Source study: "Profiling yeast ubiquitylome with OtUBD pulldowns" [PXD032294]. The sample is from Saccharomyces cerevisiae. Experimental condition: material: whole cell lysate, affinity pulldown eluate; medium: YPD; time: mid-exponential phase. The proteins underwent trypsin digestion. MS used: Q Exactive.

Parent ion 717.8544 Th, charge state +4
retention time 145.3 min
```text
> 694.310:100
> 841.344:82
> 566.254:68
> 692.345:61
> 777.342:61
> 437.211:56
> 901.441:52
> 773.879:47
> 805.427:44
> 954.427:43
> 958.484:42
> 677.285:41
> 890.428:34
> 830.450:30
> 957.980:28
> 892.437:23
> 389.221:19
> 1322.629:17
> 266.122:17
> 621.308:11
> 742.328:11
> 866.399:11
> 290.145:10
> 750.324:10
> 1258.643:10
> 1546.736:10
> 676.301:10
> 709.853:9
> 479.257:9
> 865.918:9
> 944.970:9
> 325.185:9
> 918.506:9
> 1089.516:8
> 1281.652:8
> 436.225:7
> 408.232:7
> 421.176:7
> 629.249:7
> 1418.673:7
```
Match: LANHGQAILC(mmts)TIHQPSAILM(ox)QEFDR [confident, 99%]
Modifications: methylthio (MMTS) blocking on C10 and oxidation on M20
Formula: C123H198N36O37S3
Theoretical neutral mass: 2867.3881 Da
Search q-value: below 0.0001
Species: Saccharomyces cerevisiae
Observed mass: 2867.388 Da
Assigned peaks: y_2 at 290.145 | y_3 at 437.211 | y_4 at 566.254 | y_5 at 694.310 | y_6 at 841.344 | y_6++ at 421.176 | y_7 at 954.427 | y_11 at 1322.629 | b_4 at 436.225 | b_6 at 621.308 | b_7 at 692.345 | b_8 at 805.427 | b_9 at 918.506 | b_12 at 1281.652 | b_13++ at 709.853 | b_14 at 1546.736 | b_14++ at 773.879 | b_16++ at 865.918 | b_17++ at 901.441 | b_18++ at 957.980 | y_5-H2O at 676.301 | y_5-NH3 at 677.285 | y_6-CH4SO at 777.342 | y_7-CH4SO at 890.428 | b_17-H2O++ at 892.437 | a_4 at 408.232 | HQ internal at 266.122 | b_18++ M+1 at 958.484